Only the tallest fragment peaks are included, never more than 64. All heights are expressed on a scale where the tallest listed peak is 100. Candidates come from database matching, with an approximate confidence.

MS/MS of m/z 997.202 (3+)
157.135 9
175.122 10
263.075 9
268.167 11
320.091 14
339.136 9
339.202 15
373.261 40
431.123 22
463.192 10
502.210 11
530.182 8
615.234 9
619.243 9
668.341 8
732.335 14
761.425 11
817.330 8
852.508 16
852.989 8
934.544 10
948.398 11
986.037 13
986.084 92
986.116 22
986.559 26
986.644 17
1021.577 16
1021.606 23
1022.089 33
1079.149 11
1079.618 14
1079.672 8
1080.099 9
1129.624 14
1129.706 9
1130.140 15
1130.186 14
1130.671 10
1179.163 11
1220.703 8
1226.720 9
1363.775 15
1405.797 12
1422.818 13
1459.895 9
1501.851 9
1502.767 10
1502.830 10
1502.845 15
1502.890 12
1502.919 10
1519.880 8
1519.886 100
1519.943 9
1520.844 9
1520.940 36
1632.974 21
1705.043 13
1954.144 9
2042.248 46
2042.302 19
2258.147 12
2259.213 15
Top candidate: ALEGDM[+15.9949]VTDAPGIALPPVFGAPIRPDVVR
Est. probability: 0.90
Not ruled out: none
Modifications: oxidation on M6 | Chemical formula: C134H217N35O40S | Calculated mass: 2988.5743 Da | Intensity explained: 48% | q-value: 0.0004 | Stretches of unproven order: A1-M6, P11-I13, P17-V18, G20-D26
Labelled peaks:
y1 175.122
y3 373.261
y10 1079.618
y11 1226.720
y13 1422.818
y14 1519.880
y15 1632.974
y16++ 852.508
y19++ 986.084
y20 2042.248
y20++ 1021.606
y21++ 1079.149
y22++ 1129.624
y23++ 1179.163
b7 732.335
b9 948.398
y8-NH3 934.544
y13-NH3 1405.797
y14-H2O 1501.851
y14-NH3 1502.845
y19-NH3 1954.144
b6-H2O 615.234
a2 157.135
DM[+15.9949] internal 263.075
PGI internal 268.167
GDM[+15.9949] internal 320.091
APGI internal 339.202
DM[+15.9949]VT internal 463.192
y22++ iso1 1130.140
y14-H2O iso1 1502.830

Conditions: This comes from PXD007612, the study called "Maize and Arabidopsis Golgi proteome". The study covers Arabidopsis thaliana and Zea mays. The study compares the proteomes of ER and Golgi membranes isolated by flotation centrifugation from etiolated maize coleoptiles and young Arabidopsis leaves, focusing on cell wall synthesis enzymes. Maize Golgi membranes were further separated by free-flow electrophoresis into fractions to examine how the proteins are distributed across them. Proteins were subjected to digestion with trypsin. Instrument: TripleTOF 5600.